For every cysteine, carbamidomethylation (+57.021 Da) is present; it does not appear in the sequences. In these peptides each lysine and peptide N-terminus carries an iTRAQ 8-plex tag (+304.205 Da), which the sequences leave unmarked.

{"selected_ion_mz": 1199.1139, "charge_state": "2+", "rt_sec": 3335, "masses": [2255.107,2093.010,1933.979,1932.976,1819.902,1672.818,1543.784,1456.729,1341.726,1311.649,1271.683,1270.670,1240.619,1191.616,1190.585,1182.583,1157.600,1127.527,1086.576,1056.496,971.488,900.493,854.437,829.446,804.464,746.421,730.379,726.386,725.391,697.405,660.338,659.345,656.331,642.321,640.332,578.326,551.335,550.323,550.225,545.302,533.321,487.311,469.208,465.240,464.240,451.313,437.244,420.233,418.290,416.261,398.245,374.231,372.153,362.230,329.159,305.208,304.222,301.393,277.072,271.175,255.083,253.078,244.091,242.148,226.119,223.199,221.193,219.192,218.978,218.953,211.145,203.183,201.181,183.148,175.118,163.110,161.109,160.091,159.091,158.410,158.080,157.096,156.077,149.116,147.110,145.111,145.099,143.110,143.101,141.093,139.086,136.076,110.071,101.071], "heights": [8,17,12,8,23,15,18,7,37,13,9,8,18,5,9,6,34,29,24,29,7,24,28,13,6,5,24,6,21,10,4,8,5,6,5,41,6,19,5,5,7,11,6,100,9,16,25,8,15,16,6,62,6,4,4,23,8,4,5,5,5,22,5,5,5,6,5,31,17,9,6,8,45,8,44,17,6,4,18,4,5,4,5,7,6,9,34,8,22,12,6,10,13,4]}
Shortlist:
- CIFESN(+0.98)AIAWAVANEQLR, 0.99
Modified residues: deamidation on N6
Theoretical neutral mass: 2396.2101 Da
Precursor mass error: +1.3 ppm
Explained intensity: 55%
From protein: Elongation factor 1-gamma (C7M84_022687, A0A3R7NDA8)
Protein positions: 64-81
Fragment annotation:
* 175.118 = y1
* 416.261 = y3
* 545.302 = y4
* 659.345 = y5
* 730.379 = y6
* 829.446 = y7
* 900.493 = y8
* 1086.576 = y9
* 1157.600 = y10
* 1270.670 = y11
* 1341.726 = y12
* 1456.729 = y13
* 1543.784 = y14
* 1672.818 = y15
* 1819.902 = y16
* 1932.976 = y17
* 465.240 = b1
* 578.326 = b2
* 725.391 = b3
* 854.437 = b4
* 1056.496 = b6
* 1127.527 = b7
* 1240.619 = b8
* 1311.649 = b9
* 271.175 = y2-17
* 642.321 = y5-17
* 2093.010 = b16-17
* 437.244 = a1
* 550.323 = a2
* 697.405 = a3
* 1190.585 = precursor-17^2
* 242.148 = internal QL
* 244.091 = internal NE
* 329.159 = internal AWA
* 101.071 = imm Q
* 159.091 = imm W
* 1271.683 = y11 iso1
* 1933.979 = y17 iso1

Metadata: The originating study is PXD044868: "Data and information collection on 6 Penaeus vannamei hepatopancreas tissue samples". The sample under study is from Penaeus vannamei. Sample conditions: material: hepatopancreas; treatment: white spot syndrome virus infection; time: 12 h post infection. Peptides were produced with trypsin as the protease. Spectrometer: Q Exactive HF.